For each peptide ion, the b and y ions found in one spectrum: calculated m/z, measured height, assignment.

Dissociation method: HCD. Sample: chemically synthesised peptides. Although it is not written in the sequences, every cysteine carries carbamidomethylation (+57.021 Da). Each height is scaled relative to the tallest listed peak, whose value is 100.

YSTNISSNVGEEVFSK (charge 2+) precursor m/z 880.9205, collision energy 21
147.113,3 y1
234.145,11 y2
251.103,3 b2
352.150,1 b3
381.213,19 y3
466.193,11 b4
480.282,8 y4
579.277,47 b5
609.324,7 y5
666.309,7 b6
705.349,2 y13(2+)
738.367,5 y6
753.341,4 b7
755.873,21 y14(2+)
795.388,39 y7
799.389,5 y15(2+)
867.384,4 b8
894.457,10 y8
966.453,15 b9
1008.500,12 y9
1023.474,1 b10
1095.532,22 y10
1152.517,5 b11
1182.564,100 y11
1281.559,3 b12
1295.648,9 y12
1380.628,6 b13
1409.691,5 y13
1527.696,3 b14

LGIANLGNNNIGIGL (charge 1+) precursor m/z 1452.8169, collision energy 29
171.113,2 b2
189.123,1 y2
284.197,5 b3
355.234,3 b4
359.229,3 y4
469.277,32 b5
472.313,9 y5
582.361,30 b6
586.356,6 y6
639.382,12 b7
700.399,6 y7
753.425,22 b8
814.442,6 y8
867.468,29 b9
871.463,22 y9
981.511,64 b10
984.547,19 y10
1094.595,100 b11
1098.590,12 y11
1151.617,34 b12
1169.627,6 y12
1264.701,43 b13
1321.722,7 b14

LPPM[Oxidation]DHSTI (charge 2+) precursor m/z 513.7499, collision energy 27
132.102,2 y1
211.144,28 b2
233.150,5 y2
320.182,2 y3
397.679,2 b7(2+)
408.681,10 y7(2+)
448.203,17 b8(2+)
457.208,100 y8(2+)
707.318,2 b6
719.303,2 y6
794.350,2 b7
816.356,92 y7
895.398,2 b8
913.408,11 y8

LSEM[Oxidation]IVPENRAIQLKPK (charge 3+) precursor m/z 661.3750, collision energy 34
147.113,10 y1
201.123,9 b2
244.166,73 y2
330.166,5 b3
372.261,8 y3
477.201,17 b4
485.345,1 y4
534.338,8 y9(2+)
590.285,3 b5
598.859,2 y10(2+)
613.403,2 y5
647.385,100 y11(2+)
696.920,42 y12(2+)
753.462,25 y13(2+)
797.524,1 y7
826.979,12 y14(2+)
891.501,6 y15(2+)
935.017,8 y16(2+)
1293.764,11 y11
1392.832,1 y12

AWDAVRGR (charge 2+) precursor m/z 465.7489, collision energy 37
175.119,20 y1
232.140,13 y2
244.159,2 y4(2+)
258.124,18 b2
279.677,100 y5(2+)
337.191,12 y6(2+)
373.151,15 b3
388.242,2 y3
430.230,24 y7(2+)
444.188,4 b4
487.310,3 y4
558.347,8 y5
673.374,16 y6
756.379,2 b7
859.453,1 y7

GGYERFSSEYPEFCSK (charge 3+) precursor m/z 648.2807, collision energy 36
115.050,1 b2
147.113,16 y1
234.145,18 y2
278.114,2 b3
384.173,52 y6(2+)
394.175,31 y3
541.244,49 y4
563.257,13 b5
670.286,35 y5
710.326,3 b6
767.339,100 y6
797.358,9 b7
884.390,17 b8
930.403,9 y7
1013.432,93 b9
1176.496,11 b10

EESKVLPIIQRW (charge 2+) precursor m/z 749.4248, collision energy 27
205.097,1 y1
259.092,3 b2
346.124,3 b3
361.198,2 y2
406.742,1 y6(2+)
463.285,1 y7(2+)
474.219,9 b4
489.257,4 y3
573.288,23 b5
576.866,6 y9(2+)
602.341,5 y4
620.382,25 y10(2+)
647.380,7 b11(2+)
684.904,4 y11(2+)
686.372,28 b6
715.425,3 y5
783.425,1 b7
812.478,100 y6
896.509,2 b8
925.562,54 y7
1009.593,2 b9
1024.630,31 y8
1137.651,1 b10
1152.725,2 y9
1239.757,3 y10

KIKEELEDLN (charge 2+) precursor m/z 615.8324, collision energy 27
133.061,92 y1
242.186,12 b2
246.145,39 y2
361.172,9 y3
370.281,8 b3
371.229,3 b6(2+)
435.750,7 b7(2+)
490.214,4 y4
493.264,100 b8(2+)
499.324,5 b4
549.806,67 b9(2+)
603.298,5 y5
628.366,10 b5
741.451,19 b6
861.384,3 y7
870.493,34 b7
985.520,63 b8
989.479,11 y8
1098.604,49 b9
1102.563,7 y9